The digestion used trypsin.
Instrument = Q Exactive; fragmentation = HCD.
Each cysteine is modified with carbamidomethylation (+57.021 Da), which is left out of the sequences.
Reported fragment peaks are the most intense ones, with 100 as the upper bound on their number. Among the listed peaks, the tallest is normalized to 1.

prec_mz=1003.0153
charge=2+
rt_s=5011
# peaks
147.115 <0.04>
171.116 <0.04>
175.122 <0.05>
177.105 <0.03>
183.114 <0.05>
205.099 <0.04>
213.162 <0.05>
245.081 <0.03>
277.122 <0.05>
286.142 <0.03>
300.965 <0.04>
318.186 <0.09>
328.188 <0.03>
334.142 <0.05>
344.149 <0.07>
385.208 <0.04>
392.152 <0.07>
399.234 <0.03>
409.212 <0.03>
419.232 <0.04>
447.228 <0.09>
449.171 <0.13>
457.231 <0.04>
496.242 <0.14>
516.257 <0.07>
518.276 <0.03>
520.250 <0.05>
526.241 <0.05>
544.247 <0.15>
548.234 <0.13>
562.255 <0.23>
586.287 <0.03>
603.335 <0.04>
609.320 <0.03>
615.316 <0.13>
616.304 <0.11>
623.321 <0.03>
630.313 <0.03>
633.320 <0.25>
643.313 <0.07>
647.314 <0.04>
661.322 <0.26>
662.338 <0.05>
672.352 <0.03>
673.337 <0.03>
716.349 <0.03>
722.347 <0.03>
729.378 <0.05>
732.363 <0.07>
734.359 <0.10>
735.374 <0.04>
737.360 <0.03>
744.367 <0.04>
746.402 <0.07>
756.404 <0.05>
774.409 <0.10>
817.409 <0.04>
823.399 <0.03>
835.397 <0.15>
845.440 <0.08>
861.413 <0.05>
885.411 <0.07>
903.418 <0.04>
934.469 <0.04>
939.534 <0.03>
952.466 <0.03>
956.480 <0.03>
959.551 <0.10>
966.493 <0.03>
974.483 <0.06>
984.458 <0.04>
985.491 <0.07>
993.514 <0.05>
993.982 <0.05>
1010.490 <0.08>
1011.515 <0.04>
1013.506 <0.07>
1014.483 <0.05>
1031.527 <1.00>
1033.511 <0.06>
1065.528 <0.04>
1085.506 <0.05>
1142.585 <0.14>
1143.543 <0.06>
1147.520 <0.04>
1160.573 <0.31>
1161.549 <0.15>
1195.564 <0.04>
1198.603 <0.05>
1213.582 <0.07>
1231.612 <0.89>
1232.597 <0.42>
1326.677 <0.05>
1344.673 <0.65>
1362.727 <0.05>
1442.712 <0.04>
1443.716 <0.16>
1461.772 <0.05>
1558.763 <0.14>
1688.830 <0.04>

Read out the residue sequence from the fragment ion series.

The precursor has m/z 1003.0153 and charge 2+, which gives a neutral mass of 2004.016 Da.

The y ladder begins at 19.018 (water plus a proton) and is read from the C-terminus:
y1 147.115: +128.097 = K
y3 409.212: +262.097 = maybe D + F, or M + M; order not shown
y4 496.242: +87.030 = S
y6 734.359: +238.117 = maybe H + T; order not shown
y7 835.397: +101.038 = T
y8 934.469: +99.072 = V
y9 1031.527: +97.058 = P
y10 1160.573: +129.046 = E
y11 1231.612: +71.039 = A
Difference between MH+ and the last y ion: 773.41 = an unread stretch

b-ion series, N-terminus onward, starting at 1.007 (a proton):
b2 171.116: +170.109 = maybe A + V, or G + L/I; order not shown
b3 318.186: +147.070 = F
b4 447.228: +129.042 = E
b5 562.255: +115.027 = D
b6 661.322: +99.067 = V
b7 774.409: +113.087 = L/I
b8 845.440: +71.031 = A
b9 974.483: +129.043 = E

Result: {170.109}FEDVLAEPVT{238.117}S{262.097}K, incomplete where a mass is shown. Any L could be I.

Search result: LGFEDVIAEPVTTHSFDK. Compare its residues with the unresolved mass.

LG weighs 170.106, for the gap of 170.109.
TH weighs 238.107, for the gap of 238.117.
FD weighs 262.095, for the gap of 262.097.
The whole peptide comes to 2003.984 Da, against 2004.016 measured.

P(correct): 99%
Identified fragments: [(147.12, "y1"), (171.12, "b2"), (177.11, "internal GF-28"), (205.10, "internal GF"), (213.16, "internal VI"), (245.08, "internal ED"), (277.12, "internal FE"), (318.19, "b3"), (328.19, "internal DVI"), (334.14, "internal GFE"), (344.15, "internal EDV"), (409.21, "y3"), (419.23, "a4"), (447.23, "b4"), (449.17, "internal GFED"), (457.23, "internal EDVI"), (496.24, "y4"), (516.26, "y9(2+)"), (544.25, "b5-18"), (562.26, "b5"), (616.30, "y11(2+)"), (623.32, "internal PVTTHS"), (643.31, "b6-18"), (661.32, "b6"), (716.35, "y6-18"), (734.36, "y6"), (756.40, "b7-18"), (774.41, "b7"), (835.40, "y7"), (845.44, "b8"), (934.47, "y8"), (956.48, "b9-18"), (974.48, "b9"), (993.98, "prec-18(2+)"), (1013.51, "y9-18"), (1014.48, "y9-17"), (1031.53, "y9"), (1143.54, "y10-17"), (1160.57, "y10"), (1213.58, "y11-18"), (1231.61, "y11"), (1326.68, "y12-18"), (1344.67, "y12"), (1558.76, "y14")]